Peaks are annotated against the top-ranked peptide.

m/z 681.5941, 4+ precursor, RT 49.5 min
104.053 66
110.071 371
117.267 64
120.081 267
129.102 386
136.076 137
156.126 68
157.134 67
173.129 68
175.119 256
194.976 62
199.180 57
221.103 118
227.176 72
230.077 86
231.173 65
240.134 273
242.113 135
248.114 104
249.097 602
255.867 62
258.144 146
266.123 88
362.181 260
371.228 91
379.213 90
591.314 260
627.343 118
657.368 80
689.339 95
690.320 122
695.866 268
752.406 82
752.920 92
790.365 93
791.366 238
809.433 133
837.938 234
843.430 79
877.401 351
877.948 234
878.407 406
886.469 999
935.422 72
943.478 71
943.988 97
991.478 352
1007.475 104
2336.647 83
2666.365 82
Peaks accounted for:
175.119 y1 +R
627.343 y10(2+)
695.866 y11(2+) +H
752.406 y12(2+) +L
809.433 y13(2+) +N
837.938 y14(2+) +G
886.469 y15(2+) +P
591.314 y15(3+)
943.478 y16(2+) +N
266.123 b2 +QH
379.213 b3 +I
877.948 y15-17(2+)
248.114 b2-18
249.097 b2-17
362.181 b3-17
689.339 b6-18
690.320 b6-17
935.422 b8-17
230.077 int(ND)
104.053 imm. M
110.071 imm. H
120.081 imm. F
136.076 imm. Y
943.988 y16(2+) M+1
Ranked matches:
* QHIVNDMNPGNLHLFINAYNSRR	90%
Mods: none
Molecular formula: C118H183N39O34S
Mass error: -1.4 ppm
Share of listed intensity explained: 58%
Cleavages seen: 10 of 22
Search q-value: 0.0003
Taxon: Homo sapiens
Measured neutral mass: 2722.347 Da
Probable co-eluting peptide: GSIIISPC(cam)VVC(cam)R, charge 2, m/z 680.86; its peaks: b3 258.144, b4 371.228, y6 790.365, y7 877.401

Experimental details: The sample comes from Homo sapiens. Conditions of this sample: run type: fraction series; material: kidney cortex biopsy, pooled; fraction: gel slice 15. The digesting enzyme was trypsin. Instrument: Q Exactive HF.